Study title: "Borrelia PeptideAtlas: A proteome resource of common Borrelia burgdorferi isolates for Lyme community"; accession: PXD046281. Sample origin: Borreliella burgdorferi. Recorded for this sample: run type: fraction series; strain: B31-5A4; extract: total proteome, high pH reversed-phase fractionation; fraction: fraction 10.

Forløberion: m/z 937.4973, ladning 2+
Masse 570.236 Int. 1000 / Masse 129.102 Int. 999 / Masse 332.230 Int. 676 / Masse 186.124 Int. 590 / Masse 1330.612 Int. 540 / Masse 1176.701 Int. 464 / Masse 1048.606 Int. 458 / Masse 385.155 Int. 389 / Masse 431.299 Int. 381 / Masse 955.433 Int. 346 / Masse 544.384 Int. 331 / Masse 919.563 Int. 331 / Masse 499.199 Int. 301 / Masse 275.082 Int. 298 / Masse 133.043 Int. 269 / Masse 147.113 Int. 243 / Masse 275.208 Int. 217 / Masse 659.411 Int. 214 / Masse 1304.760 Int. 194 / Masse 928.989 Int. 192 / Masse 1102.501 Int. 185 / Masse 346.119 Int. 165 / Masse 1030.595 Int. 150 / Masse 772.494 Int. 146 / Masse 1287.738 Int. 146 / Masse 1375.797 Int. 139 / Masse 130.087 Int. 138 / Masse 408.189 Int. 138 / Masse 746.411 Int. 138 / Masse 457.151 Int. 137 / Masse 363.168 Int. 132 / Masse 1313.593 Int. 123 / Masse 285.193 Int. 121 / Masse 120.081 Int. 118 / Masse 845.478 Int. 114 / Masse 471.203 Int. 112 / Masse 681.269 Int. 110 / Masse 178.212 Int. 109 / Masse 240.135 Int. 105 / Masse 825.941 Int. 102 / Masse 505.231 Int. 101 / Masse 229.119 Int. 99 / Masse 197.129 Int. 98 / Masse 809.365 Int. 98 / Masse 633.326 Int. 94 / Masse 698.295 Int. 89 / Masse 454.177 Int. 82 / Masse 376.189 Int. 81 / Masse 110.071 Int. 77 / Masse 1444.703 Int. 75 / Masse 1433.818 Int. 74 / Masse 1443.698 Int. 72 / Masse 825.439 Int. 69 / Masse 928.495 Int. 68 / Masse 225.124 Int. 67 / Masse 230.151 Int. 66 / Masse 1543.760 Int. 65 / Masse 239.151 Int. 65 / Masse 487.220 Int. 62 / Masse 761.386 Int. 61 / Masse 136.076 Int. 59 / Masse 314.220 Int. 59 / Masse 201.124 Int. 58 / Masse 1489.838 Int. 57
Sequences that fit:
1) [-17.0265]-QIC[+57.0215]NAQKEFLDIVGKK, 0.99
Chemical formula: C83H136N22O25S | Error: +1.7 ppm | Cleavages seen: 14 of 15 | Order not shown by the fragments: Q1-I2
Labelled peaks:
imm. F: 120.08
y1-H2O: 129.10
y1-NH3: 130.09
imm. C(cam): 133.04
y1: 147.11
internal-GK: 186.12
a2: 197.13
internal-LD-CO: 201.12
b2: 225.12
internal-LD: 229.12
internal-C[+57.0215]N: 275.08
y2: 275.21
internal-VGK: 285.19
y3-H2O: 314.22
y3: 332.23
internal-C[+57.0215]NA: 346.12
internal-FLD: 376.19
b3: 385.16
y4: 431.30
a4: 471.20
b4: 499.20
internal-EFLD: 505.23
y5: 544.38
b5: 570.24
y6: 659.41
b6-NH3: 681.27
b6: 698.30
y7: 772.49
b7-NH3: 809.37
y14++: 825.44
y14++ isotope: 825.94
y8: 919.56
prec-H2O++: 928.50
prec-NH3++: 928.99
b8: 955.43
y9-H2O: 1030.60
y9: 1048.61
b9: 1102.50
y10: 1176.70
y11-NH3: 1287.74
y11: 1304.76
b11-NH3: 1313.59
b11: 1330.61
y12: 1375.80
b12: 1443.70
b12 isotope: 1444.70
y13: 1489.84